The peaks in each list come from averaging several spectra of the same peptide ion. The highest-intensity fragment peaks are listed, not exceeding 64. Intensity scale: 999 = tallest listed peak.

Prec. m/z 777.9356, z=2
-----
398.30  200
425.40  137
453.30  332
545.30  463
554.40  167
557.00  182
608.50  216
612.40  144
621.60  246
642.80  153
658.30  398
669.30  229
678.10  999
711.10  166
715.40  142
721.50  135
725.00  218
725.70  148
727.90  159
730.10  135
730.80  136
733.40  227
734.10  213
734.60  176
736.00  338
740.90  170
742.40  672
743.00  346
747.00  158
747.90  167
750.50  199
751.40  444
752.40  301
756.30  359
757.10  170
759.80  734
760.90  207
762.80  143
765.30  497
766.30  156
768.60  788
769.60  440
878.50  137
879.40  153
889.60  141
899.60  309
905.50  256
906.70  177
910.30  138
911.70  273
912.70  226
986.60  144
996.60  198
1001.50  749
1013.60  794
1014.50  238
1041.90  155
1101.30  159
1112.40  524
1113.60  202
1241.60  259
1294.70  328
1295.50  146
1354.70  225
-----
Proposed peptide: TVLEVNLQLFHNK
Reliability: secure
Modified residues: none | Calculated mass: 1553.8566 Da | Bond coverage: 9 of 12 | Source protein: Protein sey1 (sey1, Q9UTE0) | Protein positions: 145-157 | Organism: Schizosaccharomyces pombe | Residues whose order the peaks leave open: T1-V2, L7-Q8, N12-K13
Assignments: 398.30 y3+, 545.30 y4+, 557.00 y9++, 621.60 y10++, 658.30 y5+, 678.10 y11++, 751.40 b7-H2O+, 768.60 p-H2O++, 879.40 b8-H2O+, 899.60 y7+, 996.60 y8-NH3+, 1013.60 y8+, 1014.50 y8+ M+1, 1112.40 y9+, 1113.60 y9+ M+1, 1241.60 y10+, 1294.70 b11+, 1295.50 b11+ M+1, 1354.70 y11+

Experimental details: The biological source of the sample is Schizosaccharomyces pombe. The fragments were produced by CID. Low-resolution MS/MS; allow 0.5 m/z on fragment masses.